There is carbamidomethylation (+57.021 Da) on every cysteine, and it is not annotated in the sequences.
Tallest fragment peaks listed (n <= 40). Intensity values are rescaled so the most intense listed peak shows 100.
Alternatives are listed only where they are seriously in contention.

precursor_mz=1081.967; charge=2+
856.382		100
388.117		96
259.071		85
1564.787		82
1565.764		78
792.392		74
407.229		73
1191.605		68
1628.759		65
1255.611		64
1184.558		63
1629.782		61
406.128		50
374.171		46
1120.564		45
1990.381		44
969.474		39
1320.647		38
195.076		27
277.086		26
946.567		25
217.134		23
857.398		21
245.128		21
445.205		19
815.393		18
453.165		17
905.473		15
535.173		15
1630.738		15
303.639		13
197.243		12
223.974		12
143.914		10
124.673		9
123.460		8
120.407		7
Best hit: EM(ox)EEPFEASQIGSSAM(ox)PYK
Posterior probability: 90%
Other contenders: none
Modified residues: oxidation on M2 and oxidation on M16
Explained intensity: 69%
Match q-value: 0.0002
Measured neutral mass: 2161.919 Da
Order not fixed by the main ion series: E1-M2, P5-E7, S9-Q10, G12-M16, P17-K19
Identified fragments:
217.134 internal PF-28
245.128 internal PF
259.071 b2-18
277.086 b2
374.171 internal EPF
388.117 b3-18
406.128 b3
407.229 y3
445.205 internal PFEA
535.173 b4
792.392 y8-64
856.382 y8
905.473 y9-64
969.474 y9
1120.564 y11-64
1184.558 y11
1191.605 y12-64
1255.611 y12
1320.647 y13-64
1628.759 y15

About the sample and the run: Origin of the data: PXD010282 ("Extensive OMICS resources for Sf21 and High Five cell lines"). Species listed for the study: Spodoptera frugiperda and Trichoplusia ni. Experimental condition: strain: High Five; material: cells; extract: tryptic peptides, high pH reversed-phase prefractionated; method: MaxQuant Andromeda peak list, HCD FTMS. The protein sample was treated with trypsin for digestion. Fragment peaks have been charge-reduced to 1+ wherever their charge could be determined.